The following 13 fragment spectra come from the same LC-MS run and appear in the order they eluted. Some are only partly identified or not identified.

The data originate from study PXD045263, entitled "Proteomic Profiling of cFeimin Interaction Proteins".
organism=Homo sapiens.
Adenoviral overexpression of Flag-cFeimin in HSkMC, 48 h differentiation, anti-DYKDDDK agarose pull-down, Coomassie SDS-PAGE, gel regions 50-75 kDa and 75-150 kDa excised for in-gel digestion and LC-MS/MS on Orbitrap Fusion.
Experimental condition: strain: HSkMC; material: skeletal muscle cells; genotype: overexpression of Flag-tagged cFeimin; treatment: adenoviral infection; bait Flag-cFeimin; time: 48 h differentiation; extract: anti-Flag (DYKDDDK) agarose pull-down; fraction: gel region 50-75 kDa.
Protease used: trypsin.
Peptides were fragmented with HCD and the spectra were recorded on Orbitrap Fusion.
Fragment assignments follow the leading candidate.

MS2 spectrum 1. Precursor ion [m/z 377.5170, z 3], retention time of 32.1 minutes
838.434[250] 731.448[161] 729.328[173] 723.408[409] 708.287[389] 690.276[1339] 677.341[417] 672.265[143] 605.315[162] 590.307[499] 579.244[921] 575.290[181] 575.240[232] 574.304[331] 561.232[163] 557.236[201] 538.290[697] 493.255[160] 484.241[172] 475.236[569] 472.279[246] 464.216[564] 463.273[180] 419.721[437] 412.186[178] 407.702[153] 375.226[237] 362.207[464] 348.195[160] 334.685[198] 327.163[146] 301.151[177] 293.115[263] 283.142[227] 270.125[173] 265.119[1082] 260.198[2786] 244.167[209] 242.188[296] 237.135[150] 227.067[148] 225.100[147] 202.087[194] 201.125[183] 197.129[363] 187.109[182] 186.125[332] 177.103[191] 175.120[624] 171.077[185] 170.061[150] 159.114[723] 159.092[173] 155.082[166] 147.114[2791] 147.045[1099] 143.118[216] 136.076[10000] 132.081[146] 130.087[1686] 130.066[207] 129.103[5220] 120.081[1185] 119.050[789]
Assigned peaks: Imm-Y (136.076); y1-H2O (129.103); y1 (147.114); y2 (260.198); y1-NH3 (130.087); a2 (265.119); y4 (538.290); y8-H2O++ (475.236); internal N(deam)GKY (464.216); y6++ (362.207); y7++ (419.721); y6 (723.408); internal GK (186.125); y2-H2O (242.188); b2 (293.115); y7 (838.434); y3 (375.226); internal N(deam)GK (301.151); y8++ (484.241)
Suggested sequence: YEN(deam)GKYDIK
Estimated confidence: very strong, 99%
Chemical formula: C51H75N11O18
Mass error: +0.0 ppm
Backbone bonds with an ion: 7 of 8

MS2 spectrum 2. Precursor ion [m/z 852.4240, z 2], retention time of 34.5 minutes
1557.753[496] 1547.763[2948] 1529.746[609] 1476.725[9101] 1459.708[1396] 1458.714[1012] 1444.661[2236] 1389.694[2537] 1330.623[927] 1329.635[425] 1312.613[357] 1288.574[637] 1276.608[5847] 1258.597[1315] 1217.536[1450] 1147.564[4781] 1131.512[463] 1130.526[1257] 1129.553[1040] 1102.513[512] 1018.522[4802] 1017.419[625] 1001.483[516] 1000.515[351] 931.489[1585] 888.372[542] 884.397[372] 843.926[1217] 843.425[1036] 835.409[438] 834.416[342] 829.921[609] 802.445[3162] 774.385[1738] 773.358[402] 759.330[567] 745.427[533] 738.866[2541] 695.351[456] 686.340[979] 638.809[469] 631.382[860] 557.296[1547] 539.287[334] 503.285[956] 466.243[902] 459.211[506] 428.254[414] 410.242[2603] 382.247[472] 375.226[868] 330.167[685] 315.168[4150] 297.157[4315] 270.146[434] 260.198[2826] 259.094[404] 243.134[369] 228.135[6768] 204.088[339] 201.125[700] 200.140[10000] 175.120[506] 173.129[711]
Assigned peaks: a2 (200.140); y13 (1476.725); b2 (228.135); y11 (1276.608); y9 (1018.522); y10 (1147.564); b3-H2O (297.157); b3 (315.168); y7 (802.445); y14 (1547.763); y2 (260.198); b4-H2O (410.242); y13++ (738.866); y12 (1389.694); b13 (1444.661); y14++ (774.385); y8 (931.489); b5 (557.296); y13-NH3 (1459.708); y11-H2O (1258.597); parent-H2O++ M+1 (843.926); y10-H2O (1129.553); parent-H2O++ (843.425); y13-H2O (1458.714); b6 (686.340); y4 (503.285); y3 (375.226); y5 (631.382); internal SL-CO (173.129); internal SL (201.125); internal SLE (330.167); y14-H2O (1529.746); y6 (745.427); internal SLEE (459.211); b14 (1557.753); y11++ (638.809); y12++ (695.351); b12 (1329.635); b4 (428.254); internal EE (259.094); b8-H2O (884.397); internal LE (243.134); b12-NH3 (1312.613); y9-H2O (1000.515); b5-H2O (539.287)
Suggested sequence: (cam)-VASLEESEGNKQDLK
Estimated confidence: moderate, 65%
Alternatives: something unlisted, very weak, 35%

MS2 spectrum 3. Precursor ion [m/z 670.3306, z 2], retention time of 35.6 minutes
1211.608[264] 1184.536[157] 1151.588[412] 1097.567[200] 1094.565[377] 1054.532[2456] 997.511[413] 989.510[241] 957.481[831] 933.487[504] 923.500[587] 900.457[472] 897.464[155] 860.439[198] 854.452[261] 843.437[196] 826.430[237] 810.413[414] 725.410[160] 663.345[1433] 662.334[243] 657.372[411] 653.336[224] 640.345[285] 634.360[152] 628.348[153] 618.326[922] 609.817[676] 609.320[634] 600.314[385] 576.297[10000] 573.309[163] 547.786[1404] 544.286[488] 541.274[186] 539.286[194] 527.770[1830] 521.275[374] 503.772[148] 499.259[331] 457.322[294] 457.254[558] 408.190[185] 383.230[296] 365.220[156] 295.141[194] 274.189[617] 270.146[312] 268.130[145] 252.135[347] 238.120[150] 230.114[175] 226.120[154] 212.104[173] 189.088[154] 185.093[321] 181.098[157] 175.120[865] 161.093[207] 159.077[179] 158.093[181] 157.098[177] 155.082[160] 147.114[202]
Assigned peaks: y12++ (576.297); y11 (1054.532); y11++ (527.770); y1 (175.120); y10 (957.481); y5 (457.254); y6 (544.286); y9 (900.457); y12 (1151.588); y7 (657.372); internal PPG (252.135); internal SP (185.093); y7-NH3 (640.345); a2 (161.093); y8 (843.437); y1-NH3 (158.093); internal SP-CO (157.098); internal PGG (212.104); internal PG (155.082); internal PGA (226.120); b2 (189.088); b3-H2O (268.130)
Suggested sequence: TSPPGGE(cam)LSPGAGR
Estimated confidence: strong, 90%
Chemical formula: C55H90N18O21
Mass error: -4.6 ppm
Backbone bonds with an ion: 9 of 13

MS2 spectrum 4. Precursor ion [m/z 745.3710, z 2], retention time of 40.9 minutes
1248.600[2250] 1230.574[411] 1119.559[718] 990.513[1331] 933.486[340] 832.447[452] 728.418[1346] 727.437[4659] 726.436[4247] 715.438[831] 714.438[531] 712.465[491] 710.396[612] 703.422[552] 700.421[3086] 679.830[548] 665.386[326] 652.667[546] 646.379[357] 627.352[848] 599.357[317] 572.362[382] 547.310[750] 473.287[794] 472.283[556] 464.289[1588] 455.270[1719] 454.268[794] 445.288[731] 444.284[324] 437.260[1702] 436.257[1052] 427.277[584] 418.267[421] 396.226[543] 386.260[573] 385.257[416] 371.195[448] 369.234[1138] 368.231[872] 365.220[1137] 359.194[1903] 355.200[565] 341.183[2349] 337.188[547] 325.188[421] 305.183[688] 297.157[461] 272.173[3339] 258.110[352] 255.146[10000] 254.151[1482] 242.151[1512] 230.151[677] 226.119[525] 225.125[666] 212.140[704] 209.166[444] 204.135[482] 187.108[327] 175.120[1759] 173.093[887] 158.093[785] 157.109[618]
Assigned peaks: y11 (1248.600); b2 (242.151); y9 (990.513); y5 (547.310); y10 (1119.559); y3 (305.183); b2-NH3 (225.125); y12-H2O++ (679.830); y2 (204.135); y7 (832.447); b3 (371.195); y4 (418.267); y6 (646.379); y8 (933.486); y2-NH3 (187.108)
Suggested sequence: IQEEGTE(cam)VELTGK
Estimated confidence: moderate, 75%
Alternatives: something unlisted, very weak, 25%

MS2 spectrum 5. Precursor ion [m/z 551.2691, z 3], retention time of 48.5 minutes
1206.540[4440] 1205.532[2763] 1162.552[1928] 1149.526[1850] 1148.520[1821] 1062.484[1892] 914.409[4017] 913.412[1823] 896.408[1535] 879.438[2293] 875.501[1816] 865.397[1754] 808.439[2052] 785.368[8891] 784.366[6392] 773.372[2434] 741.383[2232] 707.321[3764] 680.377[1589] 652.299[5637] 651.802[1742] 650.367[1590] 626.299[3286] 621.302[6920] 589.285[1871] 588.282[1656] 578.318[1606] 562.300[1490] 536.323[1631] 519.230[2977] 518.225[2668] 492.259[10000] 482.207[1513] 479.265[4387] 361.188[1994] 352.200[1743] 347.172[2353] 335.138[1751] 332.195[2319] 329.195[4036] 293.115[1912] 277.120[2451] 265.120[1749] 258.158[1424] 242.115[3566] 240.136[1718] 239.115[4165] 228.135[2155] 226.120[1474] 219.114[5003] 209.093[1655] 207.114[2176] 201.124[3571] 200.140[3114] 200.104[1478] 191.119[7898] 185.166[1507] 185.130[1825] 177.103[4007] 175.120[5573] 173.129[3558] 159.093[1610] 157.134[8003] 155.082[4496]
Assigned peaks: a2 (157.134); b11-NH3++ (652.299); y4 (479.265); y5 (626.299); y6 (773.372); y3 (332.195); b8 (879.438); b2 (185.130); b11-H2O++ (651.802); y4++ (240.136); b5 (536.323); b6 (650.367); y5-CH4SO (562.300)
Suggested sequence: AITHLNNN(deam)FM(ox)FGQK
Estimated confidence: moderate, 65%
Alternatives: AITHLNN(deam)NFM(ox)FGQK, very weak, 35%

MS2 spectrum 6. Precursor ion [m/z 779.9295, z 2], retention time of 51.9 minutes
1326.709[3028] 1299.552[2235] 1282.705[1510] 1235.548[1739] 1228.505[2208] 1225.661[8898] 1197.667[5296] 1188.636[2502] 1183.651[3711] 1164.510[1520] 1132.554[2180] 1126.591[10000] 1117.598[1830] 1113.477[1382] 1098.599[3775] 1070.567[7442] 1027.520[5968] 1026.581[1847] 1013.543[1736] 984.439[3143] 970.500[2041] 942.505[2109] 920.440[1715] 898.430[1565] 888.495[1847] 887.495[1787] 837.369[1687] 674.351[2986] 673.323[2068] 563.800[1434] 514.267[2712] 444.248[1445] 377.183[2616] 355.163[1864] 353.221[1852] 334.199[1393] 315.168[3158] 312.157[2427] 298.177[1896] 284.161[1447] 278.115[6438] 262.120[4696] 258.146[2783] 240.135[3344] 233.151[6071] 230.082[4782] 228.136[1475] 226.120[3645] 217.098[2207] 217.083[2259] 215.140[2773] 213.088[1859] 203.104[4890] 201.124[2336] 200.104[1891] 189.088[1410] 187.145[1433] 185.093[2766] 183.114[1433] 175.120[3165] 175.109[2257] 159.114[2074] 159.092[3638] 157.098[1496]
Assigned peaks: b11 (1126.591); b12 (1225.661); y2 (233.151); b10 (1027.520); a12 (1197.667); a11 (1098.599); b13 (1326.709); b6 (674.351); y2-H2O (215.140); b10++ (514.267); b3-H2O (312.157); b2 (217.083); a9 (942.505); b9 (970.500); b11++ (563.800); a2 (189.088); y3 (334.199)
Suggested sequence: DTLTSRPAQGVVTTL
Estimated confidence: very strong, 99%
Chemical formula: C66H115N19O24
Mass error: +5.3 ppm
Backbone bonds with an ion: 7 of 14

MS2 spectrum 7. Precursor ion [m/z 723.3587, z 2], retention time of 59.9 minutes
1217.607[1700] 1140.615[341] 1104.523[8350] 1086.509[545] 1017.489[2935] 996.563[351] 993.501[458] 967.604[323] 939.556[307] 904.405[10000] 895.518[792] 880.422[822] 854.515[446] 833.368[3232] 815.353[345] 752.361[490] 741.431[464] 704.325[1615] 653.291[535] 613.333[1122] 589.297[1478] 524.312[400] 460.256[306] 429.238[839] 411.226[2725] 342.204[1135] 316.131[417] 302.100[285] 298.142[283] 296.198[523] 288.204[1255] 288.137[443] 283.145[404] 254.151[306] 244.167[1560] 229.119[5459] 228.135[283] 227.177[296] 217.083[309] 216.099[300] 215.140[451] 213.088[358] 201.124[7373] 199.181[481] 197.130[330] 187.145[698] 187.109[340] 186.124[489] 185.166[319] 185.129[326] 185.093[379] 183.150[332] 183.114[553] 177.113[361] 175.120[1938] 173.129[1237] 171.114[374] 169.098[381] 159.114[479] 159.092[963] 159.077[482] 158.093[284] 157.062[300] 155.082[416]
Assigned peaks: y7 (904.405); y9 (1104.523); a2 (201.124); b2 (229.119); y6 (833.368); y8 (1017.489); b4-H2O (411.226); y1 (175.120); y10 (1217.607); y5 (704.325); y4 (589.297); y2 (288.204); b3 (342.204); b4 (429.238); y9-H2O (1086.509); internal II-CO (199.181); b5-H2O (524.312); y6-H2O (815.353); internal IA (185.129); y3 (460.256); internal II (227.177); internal ED(cam) (302.100); y1-NH3 (158.093)
Suggested sequence: DIISIAEDED(cam)LR
Estimated confidence: moderate, 65%
Alternatives: DIISIAEDE(cam)DLR, very weak, 10%; something unlisted, very weak, 25%

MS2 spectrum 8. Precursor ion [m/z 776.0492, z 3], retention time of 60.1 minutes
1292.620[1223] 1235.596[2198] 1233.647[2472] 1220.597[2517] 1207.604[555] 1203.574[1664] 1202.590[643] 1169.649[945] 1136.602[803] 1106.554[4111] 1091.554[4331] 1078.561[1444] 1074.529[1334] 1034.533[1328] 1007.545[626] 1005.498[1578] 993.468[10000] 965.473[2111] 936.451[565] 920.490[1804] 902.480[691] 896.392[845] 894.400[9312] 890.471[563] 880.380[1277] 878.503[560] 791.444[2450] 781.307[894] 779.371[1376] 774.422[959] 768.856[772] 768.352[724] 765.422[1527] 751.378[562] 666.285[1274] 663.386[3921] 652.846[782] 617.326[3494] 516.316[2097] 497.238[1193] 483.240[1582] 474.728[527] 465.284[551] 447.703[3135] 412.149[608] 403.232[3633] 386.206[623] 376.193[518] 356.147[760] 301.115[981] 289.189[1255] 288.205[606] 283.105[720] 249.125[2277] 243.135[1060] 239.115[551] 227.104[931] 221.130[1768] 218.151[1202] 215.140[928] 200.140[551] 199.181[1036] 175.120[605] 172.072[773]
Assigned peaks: none
Suggested sequence: none found

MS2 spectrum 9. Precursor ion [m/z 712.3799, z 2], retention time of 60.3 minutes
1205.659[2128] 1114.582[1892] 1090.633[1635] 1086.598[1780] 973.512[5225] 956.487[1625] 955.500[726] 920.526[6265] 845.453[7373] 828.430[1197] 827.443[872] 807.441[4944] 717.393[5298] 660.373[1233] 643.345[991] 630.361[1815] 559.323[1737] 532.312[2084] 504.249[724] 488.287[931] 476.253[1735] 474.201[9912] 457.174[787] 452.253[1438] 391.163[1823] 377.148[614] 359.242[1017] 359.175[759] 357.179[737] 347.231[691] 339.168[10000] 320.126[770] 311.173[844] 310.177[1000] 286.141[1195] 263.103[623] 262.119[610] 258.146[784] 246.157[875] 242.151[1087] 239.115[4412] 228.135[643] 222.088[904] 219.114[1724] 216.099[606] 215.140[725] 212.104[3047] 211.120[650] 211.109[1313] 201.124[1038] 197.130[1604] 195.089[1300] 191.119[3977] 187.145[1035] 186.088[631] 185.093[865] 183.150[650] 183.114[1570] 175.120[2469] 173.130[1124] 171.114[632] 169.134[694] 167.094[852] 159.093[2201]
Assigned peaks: y8 (920.526); y7 (807.441); a2 (191.119); y11 (1205.659); y5 (532.312); b4 (391.163); a5 (476.253); b2 (219.114); y10 (1090.633); y8-NH3++ (452.253); y6 (660.373); internal DGI (286.141); y6-NH3 (643.345); internal FDG (320.126); b5 (504.249); y3 (347.231)
Suggested sequence: AFDGIIFQGQSLK
Estimated confidence: very strong, 99%
Chemical formula: C66H102N16O19
Mass error: -3.8 ppm
Backbone bonds with an ion: 8 of 12

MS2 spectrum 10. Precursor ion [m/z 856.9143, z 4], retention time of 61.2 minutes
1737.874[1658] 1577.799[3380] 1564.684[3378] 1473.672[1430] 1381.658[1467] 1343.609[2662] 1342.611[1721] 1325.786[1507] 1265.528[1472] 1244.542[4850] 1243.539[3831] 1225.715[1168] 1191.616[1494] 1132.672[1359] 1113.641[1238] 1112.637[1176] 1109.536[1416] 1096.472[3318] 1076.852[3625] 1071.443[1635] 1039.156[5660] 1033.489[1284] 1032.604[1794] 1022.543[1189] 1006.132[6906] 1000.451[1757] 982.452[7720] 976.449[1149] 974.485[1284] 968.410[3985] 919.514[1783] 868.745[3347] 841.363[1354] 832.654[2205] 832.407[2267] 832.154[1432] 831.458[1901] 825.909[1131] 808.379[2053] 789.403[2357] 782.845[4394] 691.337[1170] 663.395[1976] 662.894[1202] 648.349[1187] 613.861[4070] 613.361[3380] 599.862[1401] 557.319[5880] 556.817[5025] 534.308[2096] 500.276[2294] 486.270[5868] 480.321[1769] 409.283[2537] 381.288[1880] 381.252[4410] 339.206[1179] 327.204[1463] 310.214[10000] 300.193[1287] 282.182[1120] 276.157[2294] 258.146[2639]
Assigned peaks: b3 (310.214); y25+++ (982.452); y26+++ (1006.132); y27+++ (1039.156); internal PLVA (381.252); y13++ (782.845); y28+++ (1076.852); y13 (1564.684); y22+++ (868.745); y2-H2O (258.146); b4 (409.283); y2 (276.157); y29++++ M+1 (832.407); y29++++ M+2 (832.654); a4 (381.288); b5 (480.321); y9 (1071.443); y10 (1265.528); y29++++ (832.154); y7 (841.363)
Suggested sequence: VPLVAPEDLRDDIIENAPTTH(cam)TEEYSGEEK
Estimated confidence: weak, 40%
Alternatives: something unlisted, weak, 60%

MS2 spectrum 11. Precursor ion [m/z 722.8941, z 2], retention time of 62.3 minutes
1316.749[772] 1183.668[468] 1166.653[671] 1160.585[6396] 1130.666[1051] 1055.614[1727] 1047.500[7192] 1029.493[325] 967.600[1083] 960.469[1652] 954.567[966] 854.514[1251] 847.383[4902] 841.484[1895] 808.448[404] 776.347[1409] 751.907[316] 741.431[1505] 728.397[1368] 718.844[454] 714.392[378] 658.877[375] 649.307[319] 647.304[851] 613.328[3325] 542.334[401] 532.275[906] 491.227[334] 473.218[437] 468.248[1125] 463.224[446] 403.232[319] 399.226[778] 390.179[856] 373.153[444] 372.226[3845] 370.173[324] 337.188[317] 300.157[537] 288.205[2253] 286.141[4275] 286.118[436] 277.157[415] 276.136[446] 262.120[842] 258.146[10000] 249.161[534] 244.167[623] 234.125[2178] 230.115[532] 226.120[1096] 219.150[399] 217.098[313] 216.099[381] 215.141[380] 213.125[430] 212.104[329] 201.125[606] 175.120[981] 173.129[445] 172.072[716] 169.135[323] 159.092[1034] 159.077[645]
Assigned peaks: y2-NH3 (258.146); y3 (372.226); a2 (234.125); y8 (841.484); y10 (1055.614); y7 (728.397); y9 (954.567); b3 (390.179); b2 (262.120); y11-NH3 (1166.653); internal LDA (300.157); y11 (1183.668); b3-NH3 (373.153); b4-H2O (473.218); y5 (542.334); b4 (491.227)
Suggested sequence: NFQTLLDAGLPQK
Estimated confidence: very strong, 99%
Chemical formula: C65H105N17O20
Mass error: +1.0 ppm
Backbone bonds with an ion: 7 of 12

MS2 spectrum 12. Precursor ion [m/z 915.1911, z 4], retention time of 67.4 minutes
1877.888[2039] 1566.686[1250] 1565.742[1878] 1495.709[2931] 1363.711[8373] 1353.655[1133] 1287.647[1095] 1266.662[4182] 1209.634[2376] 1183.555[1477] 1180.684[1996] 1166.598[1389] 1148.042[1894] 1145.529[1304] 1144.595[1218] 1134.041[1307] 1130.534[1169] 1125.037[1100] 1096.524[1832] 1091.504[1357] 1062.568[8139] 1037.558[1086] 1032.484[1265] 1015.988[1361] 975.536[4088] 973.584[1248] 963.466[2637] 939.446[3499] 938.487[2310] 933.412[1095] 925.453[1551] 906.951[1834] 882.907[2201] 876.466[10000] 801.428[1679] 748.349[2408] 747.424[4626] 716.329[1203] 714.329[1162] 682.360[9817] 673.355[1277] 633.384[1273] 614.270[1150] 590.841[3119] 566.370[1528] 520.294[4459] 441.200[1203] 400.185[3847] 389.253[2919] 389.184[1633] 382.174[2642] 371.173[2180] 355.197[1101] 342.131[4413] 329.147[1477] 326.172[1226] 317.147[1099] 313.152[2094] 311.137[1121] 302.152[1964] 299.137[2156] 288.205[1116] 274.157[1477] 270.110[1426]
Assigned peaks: y7 (876.466); y12++ (682.360); y12 (1363.711); y9 (1062.568); y6 (747.424); y4 (520.294); y11 (1266.662); y8 (975.536); b5-H2O (400.185); y3 (389.253); y10 (1209.634); b4-H2O (299.137); internal PAGS (313.152); internal PGF (302.152); b25++ (1148.042); internal PGFS (389.184); internal PDG (270.110); b24++ (1091.504); y12-H2O++ (673.355); y5 (633.384); y2 (288.205); internal GSLP (355.197); b4 (317.147)
Suggested sequence: SAASTPAGSPDGSLPEHHAAAPN(deam)GLPGFSVENIMTLR
Estimated confidence: weak, 60%
Alternatives: something unlisted, weak, 40%

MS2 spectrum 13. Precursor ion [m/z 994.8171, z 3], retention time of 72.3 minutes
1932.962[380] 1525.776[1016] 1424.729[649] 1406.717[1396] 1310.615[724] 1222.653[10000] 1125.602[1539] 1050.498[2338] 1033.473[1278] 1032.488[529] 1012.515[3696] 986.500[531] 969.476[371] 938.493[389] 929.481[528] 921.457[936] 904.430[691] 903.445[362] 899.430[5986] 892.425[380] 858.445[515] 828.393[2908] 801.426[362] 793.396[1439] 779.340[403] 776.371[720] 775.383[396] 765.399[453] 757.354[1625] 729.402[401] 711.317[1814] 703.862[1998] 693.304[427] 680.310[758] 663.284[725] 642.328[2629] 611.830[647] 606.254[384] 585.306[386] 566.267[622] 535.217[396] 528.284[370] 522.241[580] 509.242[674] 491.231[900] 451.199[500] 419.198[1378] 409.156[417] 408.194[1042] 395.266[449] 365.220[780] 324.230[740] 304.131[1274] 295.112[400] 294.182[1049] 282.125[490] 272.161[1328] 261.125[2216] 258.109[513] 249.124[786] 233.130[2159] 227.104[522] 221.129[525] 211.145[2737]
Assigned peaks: y12 (1222.653); y9 (899.430); y10 (1012.515); y8 (828.393); internal PL (211.145); y6 (642.328); b9 (1050.498); internal PY (261.125); internal PY-CO (233.130); y13-H2O++ (703.862); internal PYFTW(ox) (711.317); y7 (757.354); y11 (1125.602); b7 (793.396); y13-H2O (1406.717); b4 (419.198); b3 (272.161); b9-NH3 (1033.473); internal TW(ox) (304.131); y2 (294.182); internal LM(ox)F (408.194); y14 (1525.776); b8 (921.457); internal FT (249.124); y3 (365.220); b6 (680.310); internal PLI (324.230); b6-NH3 (663.284); b11 (1310.615); b7-NH3 (776.371); b8-NH3 (904.430); internal PYFT (509.242); y13 (1424.729); y12++ (611.830); b5 (566.267); internal LM(ox)FN (522.241); b9-CH4SO (986.500); b9-H2O (1032.488); internal FT-CO (221.129); internal EP (227.104); internal QE (258.109); internal FTW(ox) (451.199); a7 (765.399); internal PLIA (395.266); internal M(ox)FN (409.156); b7-CH4SO (729.402); internal M(ox)F (295.112); b7-H2O (775.383); y5 (585.306); y17 (1932.962); y4 (528.284); b8-H2O (903.445)
Suggested sequence: SALM(ox)FNLQEPYFTW(ox)PLIAADGGYAFK
Estimated confidence: strong, 90%
Chemical formula: C142H200N30O39S
Mass error: -0.5 ppm
Backbone bonds with an ion: 21 of 25